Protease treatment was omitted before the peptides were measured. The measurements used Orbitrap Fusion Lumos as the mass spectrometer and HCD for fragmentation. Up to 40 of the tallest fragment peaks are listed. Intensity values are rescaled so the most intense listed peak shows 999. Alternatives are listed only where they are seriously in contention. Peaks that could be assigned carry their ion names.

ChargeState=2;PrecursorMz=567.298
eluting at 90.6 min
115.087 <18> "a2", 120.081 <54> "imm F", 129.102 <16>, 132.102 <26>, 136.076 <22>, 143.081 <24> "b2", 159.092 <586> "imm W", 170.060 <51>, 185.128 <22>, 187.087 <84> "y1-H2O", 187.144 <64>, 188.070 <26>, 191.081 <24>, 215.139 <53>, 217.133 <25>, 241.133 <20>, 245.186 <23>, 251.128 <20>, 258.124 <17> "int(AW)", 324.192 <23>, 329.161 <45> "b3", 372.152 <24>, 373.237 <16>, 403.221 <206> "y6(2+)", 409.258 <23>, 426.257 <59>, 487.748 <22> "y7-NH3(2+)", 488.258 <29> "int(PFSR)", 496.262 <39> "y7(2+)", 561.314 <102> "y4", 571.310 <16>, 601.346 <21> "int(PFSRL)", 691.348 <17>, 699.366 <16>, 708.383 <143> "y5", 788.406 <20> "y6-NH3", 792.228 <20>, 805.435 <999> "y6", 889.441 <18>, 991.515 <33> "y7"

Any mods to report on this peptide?
The answer is no.

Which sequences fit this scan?
AAWPFSRLW, secure

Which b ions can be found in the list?
b2 and b3.

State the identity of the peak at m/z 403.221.
The peak at m/z 403.221 is assigned to y6(2+), which represents the last 6 residues (PFSRLW), charge 2+.